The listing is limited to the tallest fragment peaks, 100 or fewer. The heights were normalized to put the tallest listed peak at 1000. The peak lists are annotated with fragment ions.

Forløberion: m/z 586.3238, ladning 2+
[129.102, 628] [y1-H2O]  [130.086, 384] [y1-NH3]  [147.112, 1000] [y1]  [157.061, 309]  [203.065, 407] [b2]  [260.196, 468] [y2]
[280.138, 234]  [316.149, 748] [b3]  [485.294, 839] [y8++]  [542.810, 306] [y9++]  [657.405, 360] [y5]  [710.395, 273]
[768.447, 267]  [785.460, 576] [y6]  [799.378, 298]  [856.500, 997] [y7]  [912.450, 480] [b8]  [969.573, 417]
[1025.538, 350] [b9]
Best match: SDLAQHFLLK (90%)
Modifications: none; Monoisotopic mass: 1170.6397 Da; Mass error: -5.7 ppm; Share of listed intensity explained: 81%; Cleavages seen: 7 of 9; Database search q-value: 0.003; Protein: T-complex protein 1 subunit gamma (cct-3, Q9N4J8); Location: 300-309; Measured neutral mass: 1170.633 Da; Order not fixed by the main ion series: H6-L8

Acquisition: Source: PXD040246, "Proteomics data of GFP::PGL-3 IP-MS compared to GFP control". Species: Caenorhabditis elegans. Sample details: material: embryos; treatment: heat stress (26 °C); extract: GFP-Trap immunoprecipitation. Proteolysis was carried out with trypsin. Acquisition: HCD on Orbitrap Exploris 480.